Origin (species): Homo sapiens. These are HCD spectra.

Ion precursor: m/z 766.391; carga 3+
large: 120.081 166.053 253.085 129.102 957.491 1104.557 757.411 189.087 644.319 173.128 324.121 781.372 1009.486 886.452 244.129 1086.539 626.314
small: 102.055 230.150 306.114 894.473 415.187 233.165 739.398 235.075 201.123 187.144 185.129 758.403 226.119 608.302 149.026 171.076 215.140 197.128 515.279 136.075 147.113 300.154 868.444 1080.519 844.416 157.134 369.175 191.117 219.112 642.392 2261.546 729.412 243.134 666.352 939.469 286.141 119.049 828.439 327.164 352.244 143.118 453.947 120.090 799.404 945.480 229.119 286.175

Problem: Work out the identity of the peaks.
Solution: 166.053: y1 +M(+15.99) | 253.085: y2 +S | 324.121: y3 +A | 666.352: y6 +KTL | 781.372: y7 +D | 894.473: y8 +L | 1009.486: y9 +D | 1080.519: y10 +A | 286.141: b3 +LGD | 515.279: b5 +TK | 644.319: b6 +E | 757.411: b7 +L | 886.452: b8 +E | 957.491: b9 +A | 1104.557: b10 +F | 189.087: y2-CH4SO | 235.075: y2-H2O | 306.114: y3-H2O | 369.175: b4-H2O | 626.314: b6-H2O | 739.398: b7-H2O | 868.444: b8-H2O | 939.469: b9-H2O | 1086.539: b10-H2O | 143.118: a2 | 729.412: a7 | 157.134: internal-IA-CO | 185.129: internal-IA | 187.144: internal-TL-CO | 191.117: internal-AF-CO | 197.128: internal-TL-H2O | 201.123: internal-DL-CO | 215.140: internal-TL | 219.112: internal-AF | 229.119: internal-DL | 230.150: internal-TK | 243.134: internal-EL | 244.129: internal-DK | 286.175: internal-TLA | 300.154: internal-IAD | 102.055: immonium E | 120.081: immonium F

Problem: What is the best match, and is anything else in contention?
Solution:
* LGDTKELEAFIADLDKTLASM(+15.99) - 0.99

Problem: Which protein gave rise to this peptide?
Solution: Regulator of cell cycle RGCC (RGCC, Q9H4X1), residues 117 to 137.

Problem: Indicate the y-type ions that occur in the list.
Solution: y1, y2, y3, y6, y7, y8, y9 and y10.